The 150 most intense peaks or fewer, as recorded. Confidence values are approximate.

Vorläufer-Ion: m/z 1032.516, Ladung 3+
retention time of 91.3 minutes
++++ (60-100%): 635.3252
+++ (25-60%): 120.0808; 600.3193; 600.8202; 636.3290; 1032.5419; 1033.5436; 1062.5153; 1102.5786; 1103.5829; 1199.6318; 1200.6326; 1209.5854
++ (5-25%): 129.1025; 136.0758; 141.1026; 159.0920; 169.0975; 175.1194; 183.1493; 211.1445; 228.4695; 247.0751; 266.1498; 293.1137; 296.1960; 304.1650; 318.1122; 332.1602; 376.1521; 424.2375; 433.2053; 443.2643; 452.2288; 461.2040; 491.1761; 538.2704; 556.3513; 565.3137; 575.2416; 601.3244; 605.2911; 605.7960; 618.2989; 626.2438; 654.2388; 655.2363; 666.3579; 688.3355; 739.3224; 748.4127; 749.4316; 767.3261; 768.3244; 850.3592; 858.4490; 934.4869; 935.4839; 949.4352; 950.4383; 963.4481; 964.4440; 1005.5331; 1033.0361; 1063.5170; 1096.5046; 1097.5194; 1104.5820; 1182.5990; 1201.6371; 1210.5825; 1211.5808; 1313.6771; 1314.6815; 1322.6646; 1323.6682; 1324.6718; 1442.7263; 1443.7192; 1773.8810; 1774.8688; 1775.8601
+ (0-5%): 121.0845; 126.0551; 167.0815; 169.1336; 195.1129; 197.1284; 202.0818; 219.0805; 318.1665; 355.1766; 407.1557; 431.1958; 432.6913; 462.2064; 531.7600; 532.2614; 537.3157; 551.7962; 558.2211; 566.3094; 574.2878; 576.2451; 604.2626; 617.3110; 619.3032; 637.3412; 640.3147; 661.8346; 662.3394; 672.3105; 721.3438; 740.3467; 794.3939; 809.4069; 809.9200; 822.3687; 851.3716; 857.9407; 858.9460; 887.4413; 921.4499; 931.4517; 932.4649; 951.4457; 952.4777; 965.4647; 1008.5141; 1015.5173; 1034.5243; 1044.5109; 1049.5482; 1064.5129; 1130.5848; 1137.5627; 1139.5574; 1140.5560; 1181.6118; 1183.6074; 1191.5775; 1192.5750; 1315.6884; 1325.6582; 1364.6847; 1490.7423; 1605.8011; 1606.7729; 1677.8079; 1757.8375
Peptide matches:
1. IPYDDYPVVFLPAYENPPAWIPPHER [99%]
Elemental formula: C150H207N33O39; Calculated monoisotopic mass: 3094.5229 Da; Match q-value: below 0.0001; Species: Homo sapiens; Residues whose order the peaks leave open: I1-P2, Y3-D5, P7-V8, P12-A13, P23-H24
Peaks accounted for:
mz,ion
175.1194,y1 +R
304.1650,y2 +E
538.2704,y4 +PH
635.3252,y5 +P
318.1665,y5++
748.4127,y6 +I
934.4869,y7 +W
1005.5331,y8 +A
1102.5786,y9 +P
551.7962,y9++
1199.6318,y10 +P
600.3193,y10++
1313.6771,y11 +N
1442.7263,y12 +E
1605.8011,y13 +Y
1773.8810,y15 +PA
887.4413,y15++
211.1445,b2 +IP
604.2626,b5 +YDD
767.3261,b6 +Y
963.4481,b8 +PV
1062.5153,b9 +V
1209.5854,b10 +F
1322.6646,b11 +L
1490.7423,b13 +PA
617.3110,y5-H2O
618.2989,y5-NH3
1181.6118,y10-H2O
1182.5990,y10-NH3
794.3939,y13-H2O++
1008.5141,y17-H2O++
1044.5109,b9-H2O
1191.5775,b10-H2O
183.1493,a2
1034.5243,a9
141.1026,internal PA-CO
169.0975,internal PA
169.1336,internal PV-CO
195.1129,internal PP
197.1284,internal PV
266.1498,internal PPA
293.1137,internal YE
296.1960,internal PVV
332.1602,internal PAY
355.1766,internal PAW
376.1521,internal PYD
407.1557,internal YEN
443.2643,internal PVVF
452.2288,internal PPAW
461.2040,internal PAYE
491.1761,internal PYDD
556.3513,internal PVVFL
565.3137,internal PPAWI
654.2388,internal PYDDY
120.0808,immonium F
136.0758,immonium Y
159.0920,immonium W
121.0845,immonium F isotope
462.2064,internal PAYE isotope
600.8202,y10++ isotope
601.3244,y10++ 2nd isotope
619.3032,y5-NH3 isotope
636.3290,y5 isotope
655.2363,internal PYDDY isotope
768.3244,b6 isotope
935.4839,y7 isotope
964.4440,b8 isotope
1063.5170,b9 isotope
1064.5129,b9 2nd isotope
1103.5829,y9 isotope
1104.5820,y9 2nd isotope
1183.6074,y10-NH3 isotope
1192.5750,b10-H2O isotope
1200.6326,y10 isotope
1201.6371,y10 2nd isotope
1210.5825,b10 isotope
1211.5808,b10 2nd isotope
1314.6815,y11 isotope
1315.6884,y11 2nd isotope
1323.6682,b11 isotope
1324.6718,b11 2nd isotope
1443.7192,y12 isotope

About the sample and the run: The origin of the sample is Homo sapiens. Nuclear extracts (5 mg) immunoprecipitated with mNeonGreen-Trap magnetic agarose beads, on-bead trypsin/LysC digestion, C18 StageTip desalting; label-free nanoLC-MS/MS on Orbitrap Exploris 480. Sample details: strain: HEK-293T; material: nuclear extract; extract: mNeonGreen-Trap immunoprecipitation. Digest: trypsin. MS2 spectra: HCD, acquired on Orbitrap Exploris 480.